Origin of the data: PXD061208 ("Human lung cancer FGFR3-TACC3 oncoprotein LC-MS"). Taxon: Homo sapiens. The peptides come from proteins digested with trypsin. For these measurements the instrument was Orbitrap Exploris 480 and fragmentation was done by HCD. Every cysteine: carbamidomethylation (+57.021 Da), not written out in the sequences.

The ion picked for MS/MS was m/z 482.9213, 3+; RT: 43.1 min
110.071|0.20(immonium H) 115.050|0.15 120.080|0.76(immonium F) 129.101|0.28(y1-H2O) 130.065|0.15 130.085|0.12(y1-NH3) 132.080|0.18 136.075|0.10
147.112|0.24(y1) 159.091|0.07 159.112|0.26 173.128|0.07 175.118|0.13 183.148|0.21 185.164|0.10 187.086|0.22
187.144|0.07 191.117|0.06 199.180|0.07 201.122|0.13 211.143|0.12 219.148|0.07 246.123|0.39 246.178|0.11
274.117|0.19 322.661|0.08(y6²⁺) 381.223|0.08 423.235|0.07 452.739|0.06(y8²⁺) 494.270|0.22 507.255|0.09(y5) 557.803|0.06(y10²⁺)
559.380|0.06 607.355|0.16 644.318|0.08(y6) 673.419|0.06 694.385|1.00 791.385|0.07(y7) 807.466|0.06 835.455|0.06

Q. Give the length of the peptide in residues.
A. 13 residues in total.

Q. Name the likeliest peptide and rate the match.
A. QGFPIIFHGVM[Oxidation]GK, probability 99%

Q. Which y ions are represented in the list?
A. y1, y5, y6, y7, y8 and y10.

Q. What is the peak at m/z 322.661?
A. It is y6²⁺ at m/z 322.661: the last 6 residues (HGVMGK), charge 2+.